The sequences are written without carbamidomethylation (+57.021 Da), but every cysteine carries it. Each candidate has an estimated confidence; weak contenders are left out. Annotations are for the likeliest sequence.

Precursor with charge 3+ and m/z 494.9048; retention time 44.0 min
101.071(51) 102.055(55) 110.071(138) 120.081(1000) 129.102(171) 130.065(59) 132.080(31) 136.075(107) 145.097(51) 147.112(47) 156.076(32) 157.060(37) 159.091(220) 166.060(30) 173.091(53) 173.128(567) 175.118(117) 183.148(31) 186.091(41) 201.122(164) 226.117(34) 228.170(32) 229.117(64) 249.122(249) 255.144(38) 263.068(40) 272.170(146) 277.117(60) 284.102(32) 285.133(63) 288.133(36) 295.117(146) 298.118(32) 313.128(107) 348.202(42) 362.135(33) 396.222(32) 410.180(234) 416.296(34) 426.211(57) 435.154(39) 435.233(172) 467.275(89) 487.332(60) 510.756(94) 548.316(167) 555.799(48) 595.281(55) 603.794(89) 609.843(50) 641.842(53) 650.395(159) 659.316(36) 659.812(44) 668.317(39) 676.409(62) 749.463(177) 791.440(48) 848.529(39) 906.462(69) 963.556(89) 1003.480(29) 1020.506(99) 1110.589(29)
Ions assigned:
102.055,E immonium
120.081,F immonium
136.075,Y immonium
159.091,W immonium
175.118,y(1)
249.122,a(2)
255.144,y(2)-NH3
272.170,y(2)
277.117,b(2)
396.222,y(6)++
435.233,y(3)
510.756,y(8)++
548.316,y(4)
595.281,y(9)-NH3++
603.794,y(9)++
659.316,y(10)-H2O++
668.317,y(10)++
676.409,y(5)
791.440,y(6)
906.462,y(7)
1003.480,y(8)-NH3
1020.506,y(8)
Top hit: FEWNDDKLYPR
How sure: secure, 99%
Could also be: none in contention
PTMs: none
Chemical formula: C69H95N17O20
Precursor mass error: -0.9 ppm
Protein: Acidic mammalian chitinase-like (LOC116307680, A0A6P8J1N3)
Position in protein: 67-77
Precursor neutral mass: 1481.693 Da

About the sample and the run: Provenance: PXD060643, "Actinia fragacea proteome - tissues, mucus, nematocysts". Origin (species): Actinia fragacea. Conditions of this sample: extract: SDT buffer protein extract, trypsin digest. The peptides result from digestion with trypsin. Instrument and fragmentation method: Q Exactive HF, HCD.